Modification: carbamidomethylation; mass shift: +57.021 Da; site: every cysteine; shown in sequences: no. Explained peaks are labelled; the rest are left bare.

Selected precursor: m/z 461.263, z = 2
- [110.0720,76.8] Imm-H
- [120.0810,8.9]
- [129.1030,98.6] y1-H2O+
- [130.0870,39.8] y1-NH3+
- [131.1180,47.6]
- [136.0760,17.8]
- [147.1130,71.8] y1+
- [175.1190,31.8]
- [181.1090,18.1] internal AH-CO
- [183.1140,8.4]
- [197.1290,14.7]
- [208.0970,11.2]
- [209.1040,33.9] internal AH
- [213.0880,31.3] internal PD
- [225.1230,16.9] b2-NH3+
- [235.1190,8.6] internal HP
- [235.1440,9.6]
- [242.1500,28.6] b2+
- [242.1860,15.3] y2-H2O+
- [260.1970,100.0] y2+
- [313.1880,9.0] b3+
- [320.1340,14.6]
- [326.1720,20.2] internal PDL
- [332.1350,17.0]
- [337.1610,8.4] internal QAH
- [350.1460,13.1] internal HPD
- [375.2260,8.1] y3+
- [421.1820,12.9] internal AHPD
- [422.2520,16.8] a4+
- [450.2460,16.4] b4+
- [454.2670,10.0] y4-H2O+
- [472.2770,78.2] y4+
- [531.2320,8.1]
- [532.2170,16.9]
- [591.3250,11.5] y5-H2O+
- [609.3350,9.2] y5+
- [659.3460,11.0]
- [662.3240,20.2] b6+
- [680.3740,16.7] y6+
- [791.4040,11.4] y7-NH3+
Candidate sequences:
#1 LQAHPDLK, 99%
Modifications: none | Intensity explained: 79% | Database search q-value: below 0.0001 | From protein: Pyruvate decarboxylase (cfp, P33287) | Residues: 42-49 | Precursor neutral mass: 920.511 Da

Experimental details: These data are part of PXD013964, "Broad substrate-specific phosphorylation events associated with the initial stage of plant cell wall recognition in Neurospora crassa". Organism(s): Neurospora crassa. The sample: strain: FGSC 2489; genotype: wild type; medium: Vogel's salts, pre-grown on 2% sucrose; treatment: D-galacturonic acid + L-rhamnose; dose: 1 mM each; time: 2 minute. enzyme=trypsin. Mass spectrometer: Q Exactive.